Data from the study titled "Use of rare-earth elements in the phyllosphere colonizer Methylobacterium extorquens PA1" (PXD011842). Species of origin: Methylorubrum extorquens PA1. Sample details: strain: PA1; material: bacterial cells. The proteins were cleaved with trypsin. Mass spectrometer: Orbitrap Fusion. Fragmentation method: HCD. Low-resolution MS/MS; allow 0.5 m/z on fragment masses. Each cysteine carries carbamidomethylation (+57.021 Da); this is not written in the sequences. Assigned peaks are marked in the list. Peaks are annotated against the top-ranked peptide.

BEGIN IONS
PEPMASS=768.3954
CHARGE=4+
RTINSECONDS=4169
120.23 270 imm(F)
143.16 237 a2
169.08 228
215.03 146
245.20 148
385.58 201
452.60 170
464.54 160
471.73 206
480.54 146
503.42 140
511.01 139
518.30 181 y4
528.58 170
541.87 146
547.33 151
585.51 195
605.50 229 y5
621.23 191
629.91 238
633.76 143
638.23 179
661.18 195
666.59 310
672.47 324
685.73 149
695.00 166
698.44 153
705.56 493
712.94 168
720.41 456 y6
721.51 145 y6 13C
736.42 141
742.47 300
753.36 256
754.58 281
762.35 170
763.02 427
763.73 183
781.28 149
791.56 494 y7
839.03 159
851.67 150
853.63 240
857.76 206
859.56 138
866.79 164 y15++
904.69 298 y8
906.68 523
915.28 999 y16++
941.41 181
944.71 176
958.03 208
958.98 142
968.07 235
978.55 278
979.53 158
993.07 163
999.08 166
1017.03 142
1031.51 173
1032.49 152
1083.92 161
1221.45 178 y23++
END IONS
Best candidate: GLPASGFAGGNVTIPHKEAAYQLADSLTER
P(correct): 0.90
Competing matches: none in contention
Chemical formula: C135H212N38O44 | Matched intensity: 25% | Backbone bonds with an ion: 8 of 29 | From protein: Shikimate dehydrogenase (NADP(+)) (aroE, A0AAX3WLM5) | Taxon: Methylorubrum extorquens